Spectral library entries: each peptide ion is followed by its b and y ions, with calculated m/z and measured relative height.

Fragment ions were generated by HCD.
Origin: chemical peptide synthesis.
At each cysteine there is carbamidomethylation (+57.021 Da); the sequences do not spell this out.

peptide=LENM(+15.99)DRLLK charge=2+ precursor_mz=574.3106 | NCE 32
- 147.11 <999> <y1>
- 243.13 <878> <b2>
- 260.20 <274> <y2>
- 357.18 <165> <b3>
- 373.28 <99> <y3>
- 388.17 <176> <b6 2+>
- 396.23 <44> <y6 2+>
- 444.72 <220> <b7 2+>
- 453.25 <768> <y7 2+>
- 501.26 <33> <b8 2+>
- 504.21 <22> <b4>
- 517.77 <604> <y8 2+>
- 529.38 <483> <y4>
- 619.24 <44> <b5>
- 644.41 <318> <y5>
- 775.34 <274> <b6>
- 791.44 <198> <y6>
- 888.42 <571> <b7>
- 905.49 <900> <y7>
- 1001.51 <450> <b8>
- 1034.53 <230> <y8>

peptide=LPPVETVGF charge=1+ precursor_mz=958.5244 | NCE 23
- 211.14 <70> <b2>
- 308.20 <20> <b3>
- 407.27 <90> <b4>
- 423.22 <100> <y4>
- 536.31 <240> <b5>
- 552.27 <30> <y5>
- 637.36 <190> <b6>
- 736.42 <999> <b7>
- 748.39 <150> <y7>
- 793.45 <300> <b8>
- 845.44 <270> <y8>

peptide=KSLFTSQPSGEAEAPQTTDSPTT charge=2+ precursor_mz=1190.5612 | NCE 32
- 216.13 <10> <b2>
- 221.11 <130> <y2>
- 318.17 <999> <y3>
- 329.22 <30> <b3>
- 405.20 <210> <y4>
- 476.29 <60> <b4>
- 520.22 <20> <y5>
- 577.33 <50> <b5>
- 621.27 <40> <y6>
- 664.37 <50> <b6>
- 681.83 <10> <b13 2+>
- 722.32 <100> <y7>
- 792.43 <380> <b7>
- 850.38 <10> <y8>
- 889.48 <20> <b8>
- 947.43 <450> <y9>
- 976.51 <50> <b9>
- 1018.47 <100> <y10>
- 1033.53 <20> <b10>
- 1147.51 <10> <y11>
- 1162.57 <70> <b11>
- 1218.55 <10> <y12>
- 1233.61 <50> <b12>
- 1362.65 <70> <b13>
- 1433.69 <150> <b14>

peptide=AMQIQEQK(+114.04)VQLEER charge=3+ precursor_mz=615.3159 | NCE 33
- 175.12 <170> <y1>
- 203.08 <220> <b2>
- 304.16 <290> <y2>
- 331.14 <350> <b3>
- 433.20 <310> <y3>
- 444.23 <40> <b4>
- 508.28 <60> <y7 2+>
- 536.27 <30> <b8 2+>
- 546.29 <480> <y4>
- 636.83 <40> <y9 2+>
- 674.35 <999> <y5>
- 700.86 <60> <y10 2+>
- 701.33 <40> <b6>
- 757.40 <100> <y11 2+>
- 773.42 <709> <y6>
- 821.43 <20> <y12 2+>
- 1015.55 <280> <y7>
- 1143.61 <170> <y8>
- 1272.65 <220> <y9>
- 1400.71 <100> <y10>

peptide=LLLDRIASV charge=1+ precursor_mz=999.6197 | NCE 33
- 227.18 <280> <b2>
- 340.26 <70> <b3>
- 455.29 <100> <b4>
- 545.34 <999> <y5>
- 611.39 <509> <b5>
- 660.37 <70> <y6>
- 724.47 <70> <b6>
- 773.45 <60> <y7>
- 795.51 <110> <b7>
- 882.54 <190> <b8>

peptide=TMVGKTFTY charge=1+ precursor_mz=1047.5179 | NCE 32
- 233.10 <999> <b2>
- 283.13 <120> <y2>
- 332.16 <350> <b3>
- 389.19 <200> <b4>
- 517.28 <490> <b5>
- 618.33 <939> <b6>
- 659.34 <210> <y5>
- 716.36 <360> <y6>
- 765.40 <340> <b7>
- 815.43 <170> <y7>
- 866.44 <180> <b8>

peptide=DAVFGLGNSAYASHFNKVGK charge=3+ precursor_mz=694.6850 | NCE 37
- 147.11 <140> <y1>
- 187.07 <999> <b2>
- 204.13 <400> <y2>
- 286.14 <440> <b3>
- 303.20 <250> <y3>
- 431.30 <80> <y4>
- 433.21 <30> <b4>
- 490.23 <30> <b5>
- 494.27 <40> <y9 2+>
- 545.34 <150> <y5>
- 575.80 <40> <y10 2+>
- 611.32 <40> <y11 2+>
- 654.84 <50> <y12 2+>
- 692.41 <180> <y6>
- 711.86 <20> <y13 2+>
- 740.37 <150> <y14 2+>
- 796.91 <40> <y15 2+>
- 825.42 <80> <y16 2+>
- 829.47 <140> <y7>
- 898.96 <40> <y17 2+>
- 916.50 <220> <y8>
- 948.49 <30> <y18 2+>
- 987.54 <240> <y9>
- 1150.60 <210> <y10>
- 1221.64 <90> <y11>
- 1308.67 <70> <y12>
- 1422.71 <20> <y13>
- 1479.73 <30> <y14>

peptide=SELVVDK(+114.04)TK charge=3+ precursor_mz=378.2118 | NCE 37
- 147.11 <190> <y1>
- 217.08 <999> <b2>
- 248.16 <370> <y2>
- 330.17 <460> <b3>
- 429.23 <30> <b4>
- 490.30 <250> <y3>
- 605.33 <380> <y4>
- 704.39 <290> <y5>
- 803.46 <60> <y6>

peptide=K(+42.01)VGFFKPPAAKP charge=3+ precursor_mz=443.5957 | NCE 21
- 116.07 <440> <y1>
- 244.17 <20> <y2>
- 270.18 <280> <b2>
- 290.68 <639> <y6 2+>
- 327.20 <30> <b3>
- 354.72 <20> <y7 2+>
- 375.22 <60> <b6 2+>
- 423.75 <110> <b7 2+>
- 428.26 <40> <y8 2+>
- 474.27 <110> <b4>
- 483.29 <160> <y5>
- 530.30 <999> <y10 2+>
- 543.31 <110> <b10 2+>
- 579.84 <130> <y11 2+>
- 580.35 <380> <y6>
- 607.36 <220> <b11 2+>
- 621.34 <170> <b5>
- 749.43 <80> <b6>
- 1085.61 <100> <b10>

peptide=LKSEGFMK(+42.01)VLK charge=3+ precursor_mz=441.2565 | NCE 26
- 147.11 <330> <y1>
- 180.14 <10> <y3 2+>
- 242.19 <170> <b2>
- 260.20 <260> <y2>
- 265.19 <100> <y4 2+>
- 330.71 <270> <y5 2+>
- 359.27 <310> <y3>
- 404.24 <60> <y6 2+>
- 458.26 <20> <b4>
- 482.25 <30> <b8 2+>
- 497.28 <40> <y8 2+>
- 515.28 <120> <b5>
- 529.37 <999> <y4>
- 604.84 <240> <y10 2+>
- 660.41 <949> <y5>
- 662.35 <380> <b6>
- 793.39 <50> <b7>
- 807.48 <20> <y6>
- 864.50 <110> <y7>
- 963.50 <60> <b8>
- 1062.57 <40> <b9>
- 1080.58 <20> <y9>

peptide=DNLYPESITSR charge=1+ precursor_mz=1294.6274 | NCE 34
- 175.12 <270> <y1>
- 230.08 <220> <b2>
- 262.15 <70> <y2>
- 343.16 <360> <b3>
- 363.20 <80> <y3>
- 476.28 <50> <y4>
- 506.22 <110> <b4>
- 563.31 <460> <y5>
- 603.28 <10> <b5>
- 789.41 <210> <y7>
- 819.35 <20> <b7>
- 952.47 <60> <y8>
- 1065.56 <50> <y9>
- 1179.60 <999> <y10>